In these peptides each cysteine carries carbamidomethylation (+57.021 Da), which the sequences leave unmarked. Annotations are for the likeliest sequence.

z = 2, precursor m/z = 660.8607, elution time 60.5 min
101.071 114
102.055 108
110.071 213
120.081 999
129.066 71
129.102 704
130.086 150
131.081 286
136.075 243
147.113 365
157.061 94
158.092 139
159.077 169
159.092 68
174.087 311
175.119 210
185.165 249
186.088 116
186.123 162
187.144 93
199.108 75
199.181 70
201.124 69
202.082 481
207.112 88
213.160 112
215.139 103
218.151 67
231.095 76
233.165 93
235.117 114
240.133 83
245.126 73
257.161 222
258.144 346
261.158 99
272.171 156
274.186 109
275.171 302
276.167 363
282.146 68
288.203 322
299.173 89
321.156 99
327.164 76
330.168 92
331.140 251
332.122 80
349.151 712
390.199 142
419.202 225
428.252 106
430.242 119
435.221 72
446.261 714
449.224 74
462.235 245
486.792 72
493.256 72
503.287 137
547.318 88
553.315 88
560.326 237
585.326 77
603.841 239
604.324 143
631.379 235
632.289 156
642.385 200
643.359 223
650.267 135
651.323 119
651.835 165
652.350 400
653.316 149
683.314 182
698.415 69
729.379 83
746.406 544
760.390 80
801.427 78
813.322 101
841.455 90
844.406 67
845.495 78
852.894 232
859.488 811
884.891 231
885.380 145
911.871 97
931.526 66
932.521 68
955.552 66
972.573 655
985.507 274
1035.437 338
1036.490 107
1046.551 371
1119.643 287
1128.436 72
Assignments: 147.11 [y1], 275.17 [y2], 390.20 [y3], 503.29 [y4], 631.38 [y5], 746.41 [y6], 859.49 [y7], 972.57 [y8], 486.79 [y8^2], 1119.64 [y9], 560.33 [y9^2], 603.84 [y10^2], 202.08 [b2], 349.15 [b3], 462.24 [b4], 931.53 [b8], 1046.55 [b9], 129.10 [y1-H2O], 130.09 [y1-NH3], 257.16 [y2-H2O], 258.14 [y2-NH3], 729.38 [y6-NH3], 955.55 [y8-NH3], 331.14 [b3-H2O], 332.12 [b3-NH3], 174.09 [a2], 321.16 [a3], 652.35 [p-NH3^2], 233.17 [internal FL-CO], 261.16 [internal FL], 101.07 [imm Q], 120.08 [imm F], 932.52 [b8+i]
What it could be:
1. NSFLIDKLDQK: 99%
Formula: C59H97N15O19
Calculated mass: 1319.7085 Da
Bond coverage: 10 of 10
Observed mass: 1319.707 Da
Order taken from the database: none

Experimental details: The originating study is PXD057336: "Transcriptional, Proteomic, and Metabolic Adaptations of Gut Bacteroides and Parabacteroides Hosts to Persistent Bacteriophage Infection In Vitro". Proteolytic enzyme: trypsin. Tandem mass spectra were obtained on Orbitrap Exploris 480 by means of HCD fragmentation.